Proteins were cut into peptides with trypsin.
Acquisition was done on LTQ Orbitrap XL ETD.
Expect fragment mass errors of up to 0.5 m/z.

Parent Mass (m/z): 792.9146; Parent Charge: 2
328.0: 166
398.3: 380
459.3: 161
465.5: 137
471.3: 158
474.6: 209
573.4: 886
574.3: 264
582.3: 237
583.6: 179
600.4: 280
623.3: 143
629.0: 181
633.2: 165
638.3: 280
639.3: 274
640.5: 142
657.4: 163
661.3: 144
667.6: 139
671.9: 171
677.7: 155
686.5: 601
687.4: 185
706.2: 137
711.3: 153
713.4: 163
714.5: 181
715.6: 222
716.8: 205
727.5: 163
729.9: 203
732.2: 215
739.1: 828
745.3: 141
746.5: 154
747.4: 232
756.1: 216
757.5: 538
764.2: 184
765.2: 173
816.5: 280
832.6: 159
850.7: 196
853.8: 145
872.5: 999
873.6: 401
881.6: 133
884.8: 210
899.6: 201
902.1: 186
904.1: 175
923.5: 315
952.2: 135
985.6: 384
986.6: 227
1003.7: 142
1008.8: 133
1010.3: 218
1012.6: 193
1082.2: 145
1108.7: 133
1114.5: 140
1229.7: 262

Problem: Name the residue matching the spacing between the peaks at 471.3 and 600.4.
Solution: The separation is 129.1, consistent with glutamate (E) at residue mass 129.0.

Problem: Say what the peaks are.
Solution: 459.3 (y4), 471.3 (b4), 573.4 (y5), 574.3 (y5 M+1), 582.3 (b5-H2O), 600.4 (b5), 671.9 (y12++), 686.5 (y6), 687.4 (y6 M+1), 713.4 (b6), 757.5 (y7), 872.5 (y8), 873.6 (y8 M+1), 899.6 (b8), 985.6 (y9), 986.6 (y9 M+1), 1012.6 (b9), 1108.7 (b10-H2O), 1114.5 (y10), 1229.7 (y11)

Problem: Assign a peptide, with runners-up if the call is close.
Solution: EILDEIDALNNGIR
Conf.: very strong